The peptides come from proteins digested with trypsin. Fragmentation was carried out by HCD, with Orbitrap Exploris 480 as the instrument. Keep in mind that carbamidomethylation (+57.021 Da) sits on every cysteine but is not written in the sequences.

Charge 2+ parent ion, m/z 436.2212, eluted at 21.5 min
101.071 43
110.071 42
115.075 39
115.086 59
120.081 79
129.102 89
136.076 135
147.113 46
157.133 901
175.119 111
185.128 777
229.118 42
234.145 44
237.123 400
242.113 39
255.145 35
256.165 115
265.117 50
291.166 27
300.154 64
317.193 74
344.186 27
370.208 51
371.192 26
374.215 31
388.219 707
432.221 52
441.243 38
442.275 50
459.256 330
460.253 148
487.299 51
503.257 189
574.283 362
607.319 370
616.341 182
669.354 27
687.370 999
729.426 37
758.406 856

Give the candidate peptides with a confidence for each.
  TYFTSPR [good]

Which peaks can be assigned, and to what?
ion	m/z
y1	175.12
y4	460.25
y5	607.32
b2	265.12
y2-17	255.15
a2	237.12
imm F	120.08
imm Y	136.08

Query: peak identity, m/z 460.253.
m/z 460.253, ion y4, the last 4 residues (TSPR), charge 1+.

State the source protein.
FAD-dependent oxidoreductase (C0Q91_19325, A0AB37XB23, Streptomyces albidoflavus), residues 195 to 201; number of other genes with the same peptide: 2.

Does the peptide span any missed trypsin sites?
Count: 0.